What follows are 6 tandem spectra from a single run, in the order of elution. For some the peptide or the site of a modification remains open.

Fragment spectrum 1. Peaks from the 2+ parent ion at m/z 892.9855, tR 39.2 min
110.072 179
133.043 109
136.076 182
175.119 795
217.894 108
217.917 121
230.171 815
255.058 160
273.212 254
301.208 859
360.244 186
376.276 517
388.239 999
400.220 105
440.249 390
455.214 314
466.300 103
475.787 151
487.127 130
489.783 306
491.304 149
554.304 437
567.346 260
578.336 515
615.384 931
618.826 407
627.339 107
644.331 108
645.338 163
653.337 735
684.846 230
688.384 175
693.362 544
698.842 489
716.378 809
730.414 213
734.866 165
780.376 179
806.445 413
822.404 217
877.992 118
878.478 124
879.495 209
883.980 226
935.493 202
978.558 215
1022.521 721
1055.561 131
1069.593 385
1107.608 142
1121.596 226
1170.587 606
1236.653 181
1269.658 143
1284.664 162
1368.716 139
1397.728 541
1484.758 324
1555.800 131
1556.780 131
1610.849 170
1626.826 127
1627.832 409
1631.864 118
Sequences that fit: {"(tmt)-ASP(ox)SGAPLEDVVIER": "75%"}
Annotated peaks: 175.119 (y1), 230.171 (tag ion), 273.212 (a1), 301.208 (b1), 360.244 (a2), 388.239 (b2), 400.220 (y3-NH3), 455.214 (int. PLED), 615.384 (y5), 627.339 (b5-H2O), 645.338 (b5), 688.384 (a6), 716.378 (b6), 730.414 (y6), 883.980 (precursor-H2O^2+), 1055.561 (b9), 1069.593 (y9), 1170.587 (b10), 1269.658 (b11), 1368.716 (b12), 1397.728 (y13), 1484.758 (y14), 1610.849 (b14)

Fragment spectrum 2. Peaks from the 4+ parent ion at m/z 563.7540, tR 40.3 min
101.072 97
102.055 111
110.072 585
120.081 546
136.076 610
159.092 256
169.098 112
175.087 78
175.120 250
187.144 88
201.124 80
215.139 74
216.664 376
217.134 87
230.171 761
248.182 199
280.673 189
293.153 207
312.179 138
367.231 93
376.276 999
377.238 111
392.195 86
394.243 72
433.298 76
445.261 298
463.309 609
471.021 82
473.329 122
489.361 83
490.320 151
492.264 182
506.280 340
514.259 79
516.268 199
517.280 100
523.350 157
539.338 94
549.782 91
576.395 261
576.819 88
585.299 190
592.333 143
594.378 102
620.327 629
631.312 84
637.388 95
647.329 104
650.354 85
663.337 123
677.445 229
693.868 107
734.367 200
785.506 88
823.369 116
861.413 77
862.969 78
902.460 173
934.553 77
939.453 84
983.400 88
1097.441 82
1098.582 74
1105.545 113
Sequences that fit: {"(tmt)-FENVN(deam)GYTNC(cam)C(cam)FGFHR": "90%"}
Modified residues: a TMT 6/10/11-plex tag on the N-terminus, deamidation on N5, carbamidomethylation on C10 and carbamidomethylation on C11; Residues whose order the peaks leave open: V4-T8, G13-F14
Annotated peaks: 102.055 (imm(E)), 110.072 (imm(H)), 120.081 (imm(F)), 136.076 (imm(Y)), 175.120 (y1), 230.171 (tag ion), 312.179 (y2), 377.238 (b1), 506.280 (b2), 516.268 (y4), 592.333 (a3), 620.327 (b3), 663.337 (y5), 823.369 (y6), 983.400 (y7), 1097.441 (y8)

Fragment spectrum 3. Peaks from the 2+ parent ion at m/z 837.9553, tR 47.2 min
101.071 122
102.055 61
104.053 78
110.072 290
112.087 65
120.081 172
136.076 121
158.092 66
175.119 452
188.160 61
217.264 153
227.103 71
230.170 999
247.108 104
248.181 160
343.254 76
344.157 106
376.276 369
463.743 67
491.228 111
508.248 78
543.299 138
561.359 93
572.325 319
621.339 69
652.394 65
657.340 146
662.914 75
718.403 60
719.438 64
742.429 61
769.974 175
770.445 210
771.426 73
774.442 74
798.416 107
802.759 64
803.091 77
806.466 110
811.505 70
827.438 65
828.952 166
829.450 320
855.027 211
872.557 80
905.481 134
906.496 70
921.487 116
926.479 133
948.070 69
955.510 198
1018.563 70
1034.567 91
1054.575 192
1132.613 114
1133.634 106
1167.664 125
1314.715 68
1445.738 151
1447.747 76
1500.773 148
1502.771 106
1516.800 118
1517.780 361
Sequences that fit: {"(tmt)-PSENLGQVLFGER": "99%"}
Modified residues: a TMT 6/10/11-plex tag on the N-terminus; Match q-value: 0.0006; Residues whose order the peaks leave open: P1-E3, G11-E12
Annotated peaks: 101.071 (imm(Q)), 102.055 (imm(E)), 112.087 (imm(R-NH3)), 120.081 (imm(F)), 158.092 (y1-NH3), 175.119 (y1), 230.170 (tag ion), 344.157 (y3-NH3), 491.228 (y4-NH3), 508.248 (y4), 543.299 (b3), 621.339 (y5), 657.340 (b4), 827.438 (b6), 828.952 (precursor-H2O^2+), 829.450 (precursor-NH3^2+), 905.481 (y8), 955.510 (b7), 1018.563 (y9), 1054.575 (b8), 1132.613 (y10), 1167.664 (b9), 1314.715 (b10), 1500.773 (b12)

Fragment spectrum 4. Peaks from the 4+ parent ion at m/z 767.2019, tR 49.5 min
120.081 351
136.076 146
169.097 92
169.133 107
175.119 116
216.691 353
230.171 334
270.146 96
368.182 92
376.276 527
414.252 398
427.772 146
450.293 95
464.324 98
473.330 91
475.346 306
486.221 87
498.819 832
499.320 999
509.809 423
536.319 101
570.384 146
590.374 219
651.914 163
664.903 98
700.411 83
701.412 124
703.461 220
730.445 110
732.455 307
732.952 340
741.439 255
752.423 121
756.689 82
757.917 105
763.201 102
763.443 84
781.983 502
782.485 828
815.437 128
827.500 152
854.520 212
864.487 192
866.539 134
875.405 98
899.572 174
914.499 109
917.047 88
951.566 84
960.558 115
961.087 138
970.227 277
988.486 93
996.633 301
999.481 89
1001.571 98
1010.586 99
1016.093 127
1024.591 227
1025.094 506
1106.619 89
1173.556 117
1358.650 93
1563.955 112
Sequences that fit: {"(tmt)-GVAGALRPLLQSAVPATSEPPVLDVK(tmt), carrying a sodium ion in place of a proton (+21.982 Da) at an undetermined site": "40%"}
Annotated peaks: 230.171 (tag ion), 270.146 (int. PAT), 376.276 (y1), 427.772 (b7^2+), 450.293 (y6^2+), 475.346 (y2), 498.819 (y7^2+), 499.320 (y7^2+ isotope), 590.374 (y3), 703.461 (y4), 732.455 (b13^2+), 732.952 (b13^2+ isotope), 752.423 (y12^2+), 781.983 (b14^2+), 782.485 (b14^2+ isotope), 899.572 (y6), 951.566 (b18-NH3^2+), 996.633 (y7), 1001.571 (y17^2+), 1106.619 (y19^2+)

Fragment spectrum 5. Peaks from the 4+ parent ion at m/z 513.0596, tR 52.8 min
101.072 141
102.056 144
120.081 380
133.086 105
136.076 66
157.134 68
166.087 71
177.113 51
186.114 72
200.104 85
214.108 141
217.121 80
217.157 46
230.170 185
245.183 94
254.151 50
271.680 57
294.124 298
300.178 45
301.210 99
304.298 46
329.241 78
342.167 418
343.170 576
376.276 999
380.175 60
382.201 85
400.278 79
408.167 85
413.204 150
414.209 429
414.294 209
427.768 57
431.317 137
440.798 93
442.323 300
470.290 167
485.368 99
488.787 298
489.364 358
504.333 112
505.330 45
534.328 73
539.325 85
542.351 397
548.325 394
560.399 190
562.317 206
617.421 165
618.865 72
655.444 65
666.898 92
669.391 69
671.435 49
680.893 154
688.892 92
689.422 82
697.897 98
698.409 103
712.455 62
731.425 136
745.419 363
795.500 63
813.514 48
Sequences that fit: {"(tmt)-ALQLGTLFPPAEALK(tmt), carrying a sodium ion in place of a proton (+21.982 Da) at an undetermined site": "90%"}
Annotated peaks: 101.072 (imm(Q)), 120.081 (imm(F)), 230.170 (tag ion), 245.183 (y2^2+), 301.210 (b1), 376.276 (y1), 414.294 (b2), 488.787 (y7^2+), 489.364 (y2), 542.351 (b3), 560.399 (y3), 562.317 (y8^2+), 618.865 (y9^2+), 655.444 (b4), 669.391 (y10^2+), 688.892 (y11-H2O^2+), 697.897 (y11^2+), 712.455 (b5), 795.500 (b6-H2O), 813.514 (b6)

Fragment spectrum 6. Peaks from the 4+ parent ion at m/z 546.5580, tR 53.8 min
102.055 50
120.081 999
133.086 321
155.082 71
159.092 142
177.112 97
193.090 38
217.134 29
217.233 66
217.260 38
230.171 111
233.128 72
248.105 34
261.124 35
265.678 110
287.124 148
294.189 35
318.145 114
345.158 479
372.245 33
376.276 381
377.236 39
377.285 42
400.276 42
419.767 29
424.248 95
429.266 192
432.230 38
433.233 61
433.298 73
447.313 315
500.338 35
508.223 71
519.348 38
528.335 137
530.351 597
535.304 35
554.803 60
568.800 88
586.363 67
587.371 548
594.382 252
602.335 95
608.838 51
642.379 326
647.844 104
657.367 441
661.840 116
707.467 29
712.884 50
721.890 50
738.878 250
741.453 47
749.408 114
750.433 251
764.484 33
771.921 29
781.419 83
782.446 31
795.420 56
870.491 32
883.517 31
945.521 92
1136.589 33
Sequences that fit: unknown

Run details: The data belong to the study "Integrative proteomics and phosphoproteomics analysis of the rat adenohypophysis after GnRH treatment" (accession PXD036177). The sample analysed here came from Rattus norvegicus. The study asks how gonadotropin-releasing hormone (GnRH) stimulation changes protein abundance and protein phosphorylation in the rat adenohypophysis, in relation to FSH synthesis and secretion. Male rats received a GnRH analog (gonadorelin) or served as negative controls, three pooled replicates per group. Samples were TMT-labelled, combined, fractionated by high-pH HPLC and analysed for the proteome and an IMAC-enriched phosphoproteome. Digested with trypsin. How were the spectra acquired? On Q Exactive HF, using HCD.